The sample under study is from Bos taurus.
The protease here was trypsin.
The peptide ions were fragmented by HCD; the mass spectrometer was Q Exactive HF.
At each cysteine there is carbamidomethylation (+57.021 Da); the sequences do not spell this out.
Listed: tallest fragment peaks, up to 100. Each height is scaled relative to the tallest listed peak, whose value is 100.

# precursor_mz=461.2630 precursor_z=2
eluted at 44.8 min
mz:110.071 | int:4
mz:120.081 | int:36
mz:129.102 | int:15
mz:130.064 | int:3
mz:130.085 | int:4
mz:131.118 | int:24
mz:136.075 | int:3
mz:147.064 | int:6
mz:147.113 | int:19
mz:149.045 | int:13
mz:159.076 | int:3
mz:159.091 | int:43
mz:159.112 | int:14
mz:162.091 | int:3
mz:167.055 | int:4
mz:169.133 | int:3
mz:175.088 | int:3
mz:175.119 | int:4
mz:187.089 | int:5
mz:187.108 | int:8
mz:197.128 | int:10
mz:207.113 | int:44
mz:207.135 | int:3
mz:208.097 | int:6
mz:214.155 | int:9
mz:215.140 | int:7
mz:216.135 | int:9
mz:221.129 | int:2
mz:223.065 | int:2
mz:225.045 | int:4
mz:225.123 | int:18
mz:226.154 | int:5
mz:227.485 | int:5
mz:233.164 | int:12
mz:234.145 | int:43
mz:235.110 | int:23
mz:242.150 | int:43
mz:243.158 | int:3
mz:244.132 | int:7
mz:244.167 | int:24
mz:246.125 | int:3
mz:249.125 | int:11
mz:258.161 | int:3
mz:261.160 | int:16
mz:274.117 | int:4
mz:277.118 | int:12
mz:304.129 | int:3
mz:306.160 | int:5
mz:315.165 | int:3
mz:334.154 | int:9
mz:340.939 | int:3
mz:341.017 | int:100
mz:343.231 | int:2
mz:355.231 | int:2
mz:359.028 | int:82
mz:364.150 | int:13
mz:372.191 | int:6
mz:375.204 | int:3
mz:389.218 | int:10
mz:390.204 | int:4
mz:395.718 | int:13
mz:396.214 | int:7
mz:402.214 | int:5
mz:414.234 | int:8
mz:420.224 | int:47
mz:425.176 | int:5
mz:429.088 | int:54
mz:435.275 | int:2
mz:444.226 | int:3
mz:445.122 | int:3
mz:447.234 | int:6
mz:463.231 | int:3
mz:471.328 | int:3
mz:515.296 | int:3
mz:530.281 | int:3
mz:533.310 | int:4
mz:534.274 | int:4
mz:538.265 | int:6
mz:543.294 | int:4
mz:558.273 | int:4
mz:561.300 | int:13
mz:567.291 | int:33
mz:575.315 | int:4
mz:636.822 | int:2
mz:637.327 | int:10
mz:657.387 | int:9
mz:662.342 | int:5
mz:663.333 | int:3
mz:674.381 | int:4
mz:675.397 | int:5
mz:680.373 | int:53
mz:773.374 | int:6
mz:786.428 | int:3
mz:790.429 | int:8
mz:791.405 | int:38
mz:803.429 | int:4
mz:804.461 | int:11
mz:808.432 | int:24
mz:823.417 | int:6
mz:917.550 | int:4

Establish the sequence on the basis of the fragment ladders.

Neutral precursor mass: 920.511 Da, from m/z 461.2630 at charge 2+.

Stepping through the y ions from the C-terminus, beginning from water plus a proton (19.018):
y1 147.113: +128.095 = K
y2 234.145: +87.032 = S
y3 420.224: +186.079 = W
y4 567.291: +147.067 = F
y5 680.373: +113.082 = L/I
y6 808.432: +128.059 = Q
End of the y ladder to MH+: 113.09 = L/I

b series, N-terminal end first, starting from the mass of a proton (1.007):
b2 242.150: +241.143 = perhaps L/I + Q (order unknown)
b3 355.231: +113.081 = L/I

Peptide matched to the spectrum: IQLFWSK, computed mass 920.512 Da. The masses do not tell L from I, so that choice is not read from the ladders.

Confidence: near certain, 99%
Fragment matches:
- immonium F, 120.081
- y1-H2O+, 129.102
- y1-NH3+, 130.085
- y1+, 147.113
- immonium W, 159.091
- a2+, 214.155
- y2-H2O+, 216.135
- b2-NH3+, 225.123
- y2+, 234.145
- b2+, 242.150
- b3+, 355.231
- int(QLF), 389.218
- y6-H2O++, 395.718
- y3-H2O+, 402.214
- y3+, 420.224
- int(LFWS), 534.274
- y4+, 567.291
- y5+, 680.373
- y6-H2O+, 790.429
- y6-NH3+, 791.405
- y6+, 808.432